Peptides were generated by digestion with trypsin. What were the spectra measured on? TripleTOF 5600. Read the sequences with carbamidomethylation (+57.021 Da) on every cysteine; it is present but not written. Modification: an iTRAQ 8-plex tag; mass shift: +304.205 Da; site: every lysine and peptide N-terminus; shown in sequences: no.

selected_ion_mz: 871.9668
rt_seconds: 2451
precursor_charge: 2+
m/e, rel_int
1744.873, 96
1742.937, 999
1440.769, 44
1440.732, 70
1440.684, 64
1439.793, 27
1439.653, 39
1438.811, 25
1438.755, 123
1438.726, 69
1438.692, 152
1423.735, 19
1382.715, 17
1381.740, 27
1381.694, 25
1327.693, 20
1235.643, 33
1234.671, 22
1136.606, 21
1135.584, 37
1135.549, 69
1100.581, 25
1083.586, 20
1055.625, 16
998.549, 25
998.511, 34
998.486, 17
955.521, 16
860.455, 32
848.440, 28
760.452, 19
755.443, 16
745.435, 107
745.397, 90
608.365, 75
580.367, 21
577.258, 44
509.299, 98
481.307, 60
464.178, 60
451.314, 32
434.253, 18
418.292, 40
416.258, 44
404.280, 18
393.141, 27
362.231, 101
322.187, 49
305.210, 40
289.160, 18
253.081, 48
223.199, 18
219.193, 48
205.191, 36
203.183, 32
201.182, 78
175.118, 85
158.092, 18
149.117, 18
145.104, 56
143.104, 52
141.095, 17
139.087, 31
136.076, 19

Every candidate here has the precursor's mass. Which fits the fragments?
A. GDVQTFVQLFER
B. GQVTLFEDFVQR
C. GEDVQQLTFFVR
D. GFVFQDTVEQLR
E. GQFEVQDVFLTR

D, GFVFQDTVEQLR.

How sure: 99%
Peak identities:
y1-NH3 158.092
y1 175.118
cleaved tag 305.210
b1 362.231
y3 416.258
a2 481.307
b2 509.299
a3 580.367
b3 608.365
b4 755.443
y7 860.455
b6 998.511
y9 1135.584
b9 1327.693
y11 1381.694
b10-NH3 1438.726
precursor 1742.937